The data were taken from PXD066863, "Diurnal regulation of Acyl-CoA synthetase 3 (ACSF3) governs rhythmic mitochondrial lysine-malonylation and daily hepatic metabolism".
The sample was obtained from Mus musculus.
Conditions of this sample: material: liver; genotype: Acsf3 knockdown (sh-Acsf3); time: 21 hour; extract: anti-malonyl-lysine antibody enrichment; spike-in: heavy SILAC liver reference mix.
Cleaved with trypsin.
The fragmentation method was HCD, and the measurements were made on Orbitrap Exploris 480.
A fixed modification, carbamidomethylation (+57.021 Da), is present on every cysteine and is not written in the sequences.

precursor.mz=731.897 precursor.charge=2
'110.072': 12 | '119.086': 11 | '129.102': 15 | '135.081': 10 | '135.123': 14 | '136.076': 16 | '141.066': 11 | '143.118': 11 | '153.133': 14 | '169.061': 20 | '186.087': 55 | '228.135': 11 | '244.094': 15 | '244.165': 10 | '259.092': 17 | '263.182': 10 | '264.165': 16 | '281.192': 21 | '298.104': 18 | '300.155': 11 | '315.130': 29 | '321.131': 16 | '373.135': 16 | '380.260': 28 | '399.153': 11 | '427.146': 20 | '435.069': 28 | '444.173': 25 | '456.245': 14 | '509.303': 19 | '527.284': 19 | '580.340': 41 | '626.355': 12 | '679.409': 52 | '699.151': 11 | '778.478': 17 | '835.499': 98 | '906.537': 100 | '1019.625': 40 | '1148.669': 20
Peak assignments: 153.133: y(1) +K[+6.0201] | 281.192: y(2) +Q | 380.260: y(3) +V | 509.303: y(4) +E | 580.340: y(5) +A | 679.409: y(6) +V | 778.478: y(7) +V | 835.499: y(8) +G | 906.537: y(9) +A | 1019.625: y(10) +L | 1148.669: y(11) +E | 186.087: b(2) +AN | 315.130: b(3) +E | 444.173: b(4) +E | 135.123: y(1)-H2O | 263.182: y(2)-H2O | 264.165: y(2)-NH3 | 169.061: b(2)-NH3 | 298.104: b(3)-NH3 | 427.146: b(4)-NH3 | 228.135: int. VQ | 244.094: int. NE | 259.092: int. EE | 300.155: int. VAE | 373.135: int. NEE
Possible sequences:
#1 ANEELAGVVAEVQK[+6.0201] | 99%
Mods: a heavy SILAC label on K14; Calculated monoisotopic mass: 1461.7771 Da; Backbone bonds with an ion: 12 of 13; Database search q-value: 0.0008; Protein match: Arginase-1 (Arg1, Q61176); Location: 76-89; Protein's organism: Mus musculus; Neutral mass: 1461.779 Da